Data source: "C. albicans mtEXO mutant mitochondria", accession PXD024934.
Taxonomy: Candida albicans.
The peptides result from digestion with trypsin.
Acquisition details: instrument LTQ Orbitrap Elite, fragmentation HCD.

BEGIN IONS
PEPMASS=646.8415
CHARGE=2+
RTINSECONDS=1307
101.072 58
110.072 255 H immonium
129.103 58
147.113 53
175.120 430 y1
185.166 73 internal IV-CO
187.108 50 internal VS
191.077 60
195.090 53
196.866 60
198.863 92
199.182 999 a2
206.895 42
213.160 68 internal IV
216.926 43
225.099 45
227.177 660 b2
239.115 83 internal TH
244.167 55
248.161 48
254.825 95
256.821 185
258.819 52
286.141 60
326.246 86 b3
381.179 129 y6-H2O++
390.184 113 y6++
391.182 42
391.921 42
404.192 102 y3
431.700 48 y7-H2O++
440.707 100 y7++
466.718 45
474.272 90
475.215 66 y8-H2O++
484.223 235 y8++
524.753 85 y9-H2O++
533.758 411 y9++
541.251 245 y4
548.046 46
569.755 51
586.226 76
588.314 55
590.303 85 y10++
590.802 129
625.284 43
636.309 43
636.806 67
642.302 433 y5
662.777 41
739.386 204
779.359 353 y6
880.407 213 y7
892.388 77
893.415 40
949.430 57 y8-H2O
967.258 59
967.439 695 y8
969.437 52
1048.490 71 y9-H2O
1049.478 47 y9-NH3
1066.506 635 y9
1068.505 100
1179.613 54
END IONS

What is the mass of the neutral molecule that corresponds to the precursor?
1291.668 Da, from (m/z − 1.00728) × 2.

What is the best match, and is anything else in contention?
IIVSTHTHNDR
Conf.: 0.99

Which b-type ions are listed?
b2 and b3.

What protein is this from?
2-isopropylmalate synthase (LEU4, Q5AB86), residues 261 to 271.

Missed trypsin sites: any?
No.

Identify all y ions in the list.
y1, y3, y4, y5, y6, y7, y8, y9 and y10.